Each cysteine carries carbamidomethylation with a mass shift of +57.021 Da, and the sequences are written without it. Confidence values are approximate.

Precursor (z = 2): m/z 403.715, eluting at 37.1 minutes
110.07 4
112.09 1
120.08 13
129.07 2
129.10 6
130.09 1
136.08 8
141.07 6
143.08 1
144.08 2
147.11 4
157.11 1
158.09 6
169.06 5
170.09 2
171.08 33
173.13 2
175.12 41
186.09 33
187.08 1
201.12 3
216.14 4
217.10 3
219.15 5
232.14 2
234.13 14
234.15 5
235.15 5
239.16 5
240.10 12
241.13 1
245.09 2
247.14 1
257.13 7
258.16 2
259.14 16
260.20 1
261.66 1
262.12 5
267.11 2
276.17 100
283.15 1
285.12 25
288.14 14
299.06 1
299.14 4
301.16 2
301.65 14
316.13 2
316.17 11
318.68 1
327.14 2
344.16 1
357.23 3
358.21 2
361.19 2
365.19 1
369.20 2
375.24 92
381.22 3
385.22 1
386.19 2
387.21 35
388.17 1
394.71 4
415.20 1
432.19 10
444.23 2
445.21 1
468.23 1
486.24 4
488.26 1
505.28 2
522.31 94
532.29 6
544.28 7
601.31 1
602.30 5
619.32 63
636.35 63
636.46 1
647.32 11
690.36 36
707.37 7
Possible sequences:
1) [Acetyl]-GANFVTR [0.99]
Molecular formula: C35H55N11O11; Calculated mass: 805.4083 Da; Intensity explained: 75%; Protein match: GDP-mannose 4,6 dehydratase (GMDS, O60547); Neutral mass: 805.415 Da; Residues whose order the peaks leave open: G1-A2
Assigned peaks: 175.12 is y1+ | 276.17 is y2+ | 375.24 is y3+ | 522.31 is y4+ | 261.66 is y4++ | 636.35 is y5+ | 318.68 is y5++ | 171.08 is b2+ | 285.12 is b3+ | 432.19 is b4+ | 157.11 is y1-H2O+ | 158.09 is y1-NH3+ | 258.16 is y2-H2O+ | 259.14 is y2-NH3+ | 357.23 is y3-H2O+ | 358.21 is y3-NH3+ | 505.28 is y4-NH3+ | 619.32 is y5-NH3+ | 690.36 is y6-NH3+ | 267.11 is b3-H2O+ | 143.08 is a2+ | 257.13 is a3+ | 394.71 is prec-H2O++ | 173.13 is int. VT-CO | 186.09 is int. AN | 201.12 is int. VT | 219.15 is int. FV-CO | 234.13 is int. NF-CO | 247.14 is int. FV | 262.12 is int. NF | 361.19 is int. NFV | 112.09 is immonium R-NH3 | 120.08 is immonium F

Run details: Taxonomy: Homo sapiens. Protein digestion was performed with trypsin. Peptides were fragmented with HCD.